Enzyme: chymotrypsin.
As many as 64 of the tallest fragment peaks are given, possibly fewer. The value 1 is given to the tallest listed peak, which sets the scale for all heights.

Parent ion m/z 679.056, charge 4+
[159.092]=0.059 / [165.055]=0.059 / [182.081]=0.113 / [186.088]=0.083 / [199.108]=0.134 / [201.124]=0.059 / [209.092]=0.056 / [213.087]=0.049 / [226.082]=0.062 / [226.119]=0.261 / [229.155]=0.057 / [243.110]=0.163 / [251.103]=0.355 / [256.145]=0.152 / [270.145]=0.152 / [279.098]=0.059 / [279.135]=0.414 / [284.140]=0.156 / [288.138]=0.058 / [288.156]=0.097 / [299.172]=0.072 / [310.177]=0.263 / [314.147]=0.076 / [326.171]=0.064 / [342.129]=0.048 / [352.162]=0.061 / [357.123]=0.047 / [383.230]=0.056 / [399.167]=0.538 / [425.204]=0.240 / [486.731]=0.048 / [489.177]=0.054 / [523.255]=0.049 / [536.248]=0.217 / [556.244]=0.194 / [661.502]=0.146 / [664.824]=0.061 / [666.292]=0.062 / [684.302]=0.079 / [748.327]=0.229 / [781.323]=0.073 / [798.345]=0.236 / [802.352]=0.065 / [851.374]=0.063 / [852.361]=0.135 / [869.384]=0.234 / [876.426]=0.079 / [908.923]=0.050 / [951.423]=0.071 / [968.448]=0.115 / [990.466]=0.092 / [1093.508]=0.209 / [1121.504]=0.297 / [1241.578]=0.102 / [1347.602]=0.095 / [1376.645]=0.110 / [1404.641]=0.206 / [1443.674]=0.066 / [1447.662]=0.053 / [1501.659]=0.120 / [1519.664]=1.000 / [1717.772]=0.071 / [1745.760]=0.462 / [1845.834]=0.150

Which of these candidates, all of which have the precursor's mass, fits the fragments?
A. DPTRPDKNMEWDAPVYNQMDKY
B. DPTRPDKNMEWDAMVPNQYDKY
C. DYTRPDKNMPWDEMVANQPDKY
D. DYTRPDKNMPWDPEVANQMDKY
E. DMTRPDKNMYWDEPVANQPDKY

Candidate D, DYTRPDKNMPWDPEVANQMDKY. Matched fragment ions of the b and y series: 7 for A, 4 for B, 11 for C, 17 for D and 3 for E.

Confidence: confident, 99%
Annotated peaks: 182.081 y1+; 310.177 y2+; 425.204 y3+; 556.244 y4+; 684.302 y5+; 798.345 y6+; 869.384 y7+; 968.448 y8+; 279.098 b2+; 536.248 b4+; 748.327 b6+; 876.426 b7+; 990.466 b8+; 1121.504 b9+; 1404.641 b11+; 1519.664 b12+; 1745.760 b14+; 666.292 y5-H2O+; 781.323 y6-NH3+; 851.374 y7-H2O+; 852.361 y7-NH3+; 951.423 y8-NH3+; 486.731 b8-H2O++; 1501.659 b12-H2O+; 251.103 a2+; 1093.508 a9+; 1376.645 a11+; 1717.772 a14+; 186.088 internal AN; 213.087 internal PD; 243.110 internal NQ; 256.145 internal PW-CO; 284.140 internal PW; 314.147 internal ANQ; 326.171 internal PEV; 342.129 internal DPE; 399.167 internal PWD; 489.177 internal NQMD; 159.092 W immonium